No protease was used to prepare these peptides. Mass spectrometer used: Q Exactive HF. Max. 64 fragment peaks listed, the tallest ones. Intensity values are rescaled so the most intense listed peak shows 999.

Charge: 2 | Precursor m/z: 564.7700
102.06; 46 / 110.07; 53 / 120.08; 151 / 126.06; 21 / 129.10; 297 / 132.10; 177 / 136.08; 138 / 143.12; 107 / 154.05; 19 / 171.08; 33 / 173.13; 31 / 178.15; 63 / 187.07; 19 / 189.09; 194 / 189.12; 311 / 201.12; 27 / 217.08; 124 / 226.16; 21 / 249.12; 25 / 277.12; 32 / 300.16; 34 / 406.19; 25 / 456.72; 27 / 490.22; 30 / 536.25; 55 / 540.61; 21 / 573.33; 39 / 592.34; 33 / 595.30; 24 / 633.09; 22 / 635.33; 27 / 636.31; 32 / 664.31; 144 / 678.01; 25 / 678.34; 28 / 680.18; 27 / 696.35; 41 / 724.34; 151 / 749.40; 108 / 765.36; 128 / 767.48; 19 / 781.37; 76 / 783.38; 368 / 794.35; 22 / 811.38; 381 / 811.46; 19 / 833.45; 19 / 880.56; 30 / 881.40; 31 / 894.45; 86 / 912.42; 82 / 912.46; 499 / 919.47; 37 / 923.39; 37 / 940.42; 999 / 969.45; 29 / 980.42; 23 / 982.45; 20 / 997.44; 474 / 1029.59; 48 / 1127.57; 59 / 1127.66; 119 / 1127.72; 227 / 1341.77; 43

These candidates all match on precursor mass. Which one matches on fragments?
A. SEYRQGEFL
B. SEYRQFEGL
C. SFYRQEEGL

SEYRQFEGL, choice B.

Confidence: 0.99
Peaks accounted for: 132.10 -> y1; 189.12 -> y2; 749.40 -> y6; 912.46 -> y7; 217.08 -> b2; 536.25 -> b4; 664.31 -> b5; 811.38 -> b6; 406.19 -> b6(2+); 940.42 -> b7; 997.44 -> b8; 300.16 -> y3-H2O; 894.45 -> y7-H2O; 794.35 -> b6-NH3; 923.39 -> b7-NH3; 980.42 -> b8-NH3; 490.22 -> b8-H2O(2+); 189.09 -> a2; 636.31 -> a5; 783.38 -> a6; 912.42 -> a7; 969.45 -> a8; 187.07 -> int. EG; 249.12 -> int. FE-CO; 277.12 -> int. FE; 595.30 -> int. YRQF; 102.06 -> immonium E; 120.08 -> immonium F; 136.08 -> immonium Y